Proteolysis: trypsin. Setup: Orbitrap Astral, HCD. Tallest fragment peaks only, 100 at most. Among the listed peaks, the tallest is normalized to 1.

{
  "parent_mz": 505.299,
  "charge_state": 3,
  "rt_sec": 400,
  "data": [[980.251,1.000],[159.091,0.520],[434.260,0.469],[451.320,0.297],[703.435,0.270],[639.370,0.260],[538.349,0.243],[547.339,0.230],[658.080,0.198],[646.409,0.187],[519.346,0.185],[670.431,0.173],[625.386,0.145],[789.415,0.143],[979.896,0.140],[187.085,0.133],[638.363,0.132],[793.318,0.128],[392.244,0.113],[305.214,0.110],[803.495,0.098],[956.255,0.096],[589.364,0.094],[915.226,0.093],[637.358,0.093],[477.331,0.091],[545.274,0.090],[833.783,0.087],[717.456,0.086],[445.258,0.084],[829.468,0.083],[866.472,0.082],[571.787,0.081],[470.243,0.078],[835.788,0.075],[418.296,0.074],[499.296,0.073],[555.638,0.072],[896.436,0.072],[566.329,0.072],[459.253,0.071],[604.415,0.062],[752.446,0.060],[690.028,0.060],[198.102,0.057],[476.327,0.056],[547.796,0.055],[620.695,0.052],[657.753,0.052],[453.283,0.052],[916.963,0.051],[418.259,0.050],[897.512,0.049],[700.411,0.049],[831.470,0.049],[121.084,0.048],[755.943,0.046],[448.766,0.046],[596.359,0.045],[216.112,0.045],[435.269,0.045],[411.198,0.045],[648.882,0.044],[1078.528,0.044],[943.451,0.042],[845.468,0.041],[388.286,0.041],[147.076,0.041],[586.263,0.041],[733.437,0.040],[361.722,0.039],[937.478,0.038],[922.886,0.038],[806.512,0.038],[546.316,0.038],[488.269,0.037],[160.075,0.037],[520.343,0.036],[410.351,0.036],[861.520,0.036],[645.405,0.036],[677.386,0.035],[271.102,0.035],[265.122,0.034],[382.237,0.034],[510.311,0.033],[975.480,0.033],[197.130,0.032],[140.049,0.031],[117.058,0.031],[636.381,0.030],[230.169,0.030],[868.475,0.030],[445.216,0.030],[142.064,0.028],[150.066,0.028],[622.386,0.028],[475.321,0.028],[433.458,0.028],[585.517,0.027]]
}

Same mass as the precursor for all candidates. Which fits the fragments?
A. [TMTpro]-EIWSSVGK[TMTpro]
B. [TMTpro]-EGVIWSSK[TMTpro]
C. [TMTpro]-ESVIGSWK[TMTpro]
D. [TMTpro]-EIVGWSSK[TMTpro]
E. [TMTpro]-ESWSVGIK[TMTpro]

Option D.

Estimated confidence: 99%
Fragment annotation: 451.32 = y1, 538.35 = y2, 625.39 = y3, 868.48 = y5, 434.26 = b1, 547.34 = b2, 646.41 = b3, 703.44 = b4, 520.34 = y2-H2O, 519.35 = a2, 499.30 = p-H2O+++, 159.09 = imm. W, 305.21 = intact tag